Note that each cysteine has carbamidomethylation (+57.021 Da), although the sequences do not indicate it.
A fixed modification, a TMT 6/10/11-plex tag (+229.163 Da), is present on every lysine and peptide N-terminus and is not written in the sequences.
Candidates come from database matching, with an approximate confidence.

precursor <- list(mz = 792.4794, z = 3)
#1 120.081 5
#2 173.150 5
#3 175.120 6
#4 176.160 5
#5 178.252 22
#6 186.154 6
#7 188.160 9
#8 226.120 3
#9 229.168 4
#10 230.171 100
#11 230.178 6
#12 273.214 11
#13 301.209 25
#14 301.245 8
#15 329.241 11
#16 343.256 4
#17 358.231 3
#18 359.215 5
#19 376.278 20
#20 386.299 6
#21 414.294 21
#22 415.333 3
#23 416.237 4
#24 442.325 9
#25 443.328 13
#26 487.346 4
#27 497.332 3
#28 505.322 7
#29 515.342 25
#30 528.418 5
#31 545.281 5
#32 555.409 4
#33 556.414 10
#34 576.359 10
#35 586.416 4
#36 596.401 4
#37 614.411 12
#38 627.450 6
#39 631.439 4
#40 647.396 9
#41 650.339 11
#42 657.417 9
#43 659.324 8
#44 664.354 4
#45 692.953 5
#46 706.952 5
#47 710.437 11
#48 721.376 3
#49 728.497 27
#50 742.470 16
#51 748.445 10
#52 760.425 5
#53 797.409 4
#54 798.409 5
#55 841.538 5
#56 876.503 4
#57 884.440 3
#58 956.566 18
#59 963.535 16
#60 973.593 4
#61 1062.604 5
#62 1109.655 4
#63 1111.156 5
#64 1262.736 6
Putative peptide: ALTVQVDKVSQTAAEK - 99%
Modifications: only the fixed ones
Precursor error: +5.2 ppm
Intensity explained: 58%
Bond coverage: 15 of 15
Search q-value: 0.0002
Taxon: Desulfitobacterium hafniense
Neutral mass: 2374.416 Da
Identified fragments:
376.28 → y1+
505.32 → y2+
576.36 → y3+
647.40 → y4+
748.45 → y5+
876.50 → y6+
963.54 → y7+
1062.60 → y8+
710.44 → y9++
301.21 → b1+
414.29 → b2+
515.34 → b3+
614.41 → b4+
742.47 → b5+
841.54 → b6+
956.57 → b7+
657.42 → b8++
706.95 → b9++
497.33 → b3-H2O+
596.40 → b4-H2O+
273.21 → a1+
386.30 → a2+
487.35 → a3+
586.42 → a4+
230.17 → intact tag

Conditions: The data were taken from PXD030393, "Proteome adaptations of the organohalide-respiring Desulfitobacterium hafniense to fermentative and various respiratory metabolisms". Species of origin: Desulfitobacterium hafniense DCB-2. Experimental condition: strain: DCB-2; material: cells; extract: OFF-Gel peptide fraction; fraction: 07. Protease: trypsin. The measurements used Orbitrap Fusion Lumos as the mass spectrometer and HCD for fragmentation.